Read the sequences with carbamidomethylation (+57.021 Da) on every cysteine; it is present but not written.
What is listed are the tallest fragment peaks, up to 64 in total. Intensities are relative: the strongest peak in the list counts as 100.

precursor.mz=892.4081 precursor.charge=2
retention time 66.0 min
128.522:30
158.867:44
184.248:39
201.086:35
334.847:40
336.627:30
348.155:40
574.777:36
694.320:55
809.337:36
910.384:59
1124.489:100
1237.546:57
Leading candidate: AEFAQLDVTDEAGFDR
Confidence: good
Close rivals: none
PTMs: none; Elemental formula: C77H114N20O29; Calculated monoisotopic mass: 1782.8061 Da; Precursor mass error: -2.5 ppm; Share of listed intensity explained: 64%; Bond coverage: 7 of 15; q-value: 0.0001; Protein match: UDP-glucose 4-epimerase (ASPBRDRAFT_190464, A0A1L9UZN8); Residues: 55-70; Measured neutral mass: 1782.802 Da
Ion assignments: y_6 694.32, y_7 +D 809.34, y_8 +T 910.38, y_10 +DV 1124.49, y_11 +L 1237.55, b_2 +AE 201.09, b_3 +F 348.16

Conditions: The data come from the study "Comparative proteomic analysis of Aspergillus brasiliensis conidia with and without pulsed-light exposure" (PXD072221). Taxonomy: Aspergillus brasiliensis CBS 101740. The sample: strain: CBS 101740; material: conidia; treatment: untreated control; dose: 0 J/cm2. Digestion protease: trypsin. Run on Q Exactive HF.